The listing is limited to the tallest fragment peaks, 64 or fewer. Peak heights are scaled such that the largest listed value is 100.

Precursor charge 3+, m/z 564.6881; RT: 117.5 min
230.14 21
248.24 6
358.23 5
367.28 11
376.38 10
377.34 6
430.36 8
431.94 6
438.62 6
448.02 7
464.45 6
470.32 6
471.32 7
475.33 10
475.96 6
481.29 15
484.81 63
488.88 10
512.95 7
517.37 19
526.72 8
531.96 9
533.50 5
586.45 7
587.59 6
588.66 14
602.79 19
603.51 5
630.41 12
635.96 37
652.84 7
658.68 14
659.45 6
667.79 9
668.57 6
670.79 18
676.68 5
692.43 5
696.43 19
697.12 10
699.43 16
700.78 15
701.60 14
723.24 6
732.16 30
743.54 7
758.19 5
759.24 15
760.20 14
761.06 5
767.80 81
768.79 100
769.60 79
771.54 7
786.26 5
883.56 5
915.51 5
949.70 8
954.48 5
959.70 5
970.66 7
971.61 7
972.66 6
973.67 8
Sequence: (tmt)-ASEIISEK(tmt)K(tmt) 90%
PTMs: a TMT 6/10/11-plex tag on the N-terminus, a TMT 6/10/11-plex tag on K8 and a TMT 6/10/11-plex tag on K9; Molecular formula: C67[13C]12H137N14[15N]3O22; Explained intensity: 14%; Bonds covered: 6 of 8; Residues the ladder does not order: S2-E3, S6-E7
Identified fragments:
230.14 21 unassigned
248.24 6 unassigned
358.23 5 unassigned
367.28 11 y2^2+
376.38 10 y1
377.34 6 unassigned
430.36 8 unassigned
431.94 6 unassigned
438.62 6 unassigned
448.02 7 unassigned
464.45 6 unassigned
470.32 6 unassigned
471.32 7 unassigned
475.33 10 y4^2+
475.96 6 unassigned
481.29 15 unassigned
484.81 63 unassigned
488.88 10 unassigned
512.95 7 unassigned
517.37 19 b3
526.72 8 unassigned
531.96 9 y5^2+
533.50 5 unassigned
586.45 7 unassigned
587.59 6 unassigned
588.66 14 y6^2+
602.79 19 unassigned
603.51 5 unassigned
630.41 12 b4
635.96 37 unassigned
652.84 7 unassigned
658.68 14 unassigned
659.45 6 unassigned
667.79 9 unassigned
668.57 6 unassigned
670.79 18 unassigned
676.68 5 unassigned
692.43 5 unassigned
696.43 19 y8^2+
697.12 10 unassigned
699.43 16 unassigned
700.78 15 unassigned
701.60 14 unassigned
723.24 6 unassigned
732.16 30 unassigned
743.54 7 b5
758.19 5 unassigned
759.24 15 unassigned
760.20 14 unassigned
761.06 5 unassigned
767.80 81 unassigned
768.79 100 unassigned
769.60 79 unassigned
771.54 7 unassigned
786.26 5 unassigned
883.56 5 unassigned
915.51 5 unassigned
949.70 8 y4
954.48 5 unassigned
959.70 5 b7
970.66 7 unassigned
971.61 7 unassigned
972.66 6 unassigned
973.67 8 unassigned

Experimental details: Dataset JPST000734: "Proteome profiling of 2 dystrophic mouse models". The material is from Mus musculus. Enzyme: trypsin. Acquired on Q Exactive with CID. Fragment m/z values are accurate only to about 0.5.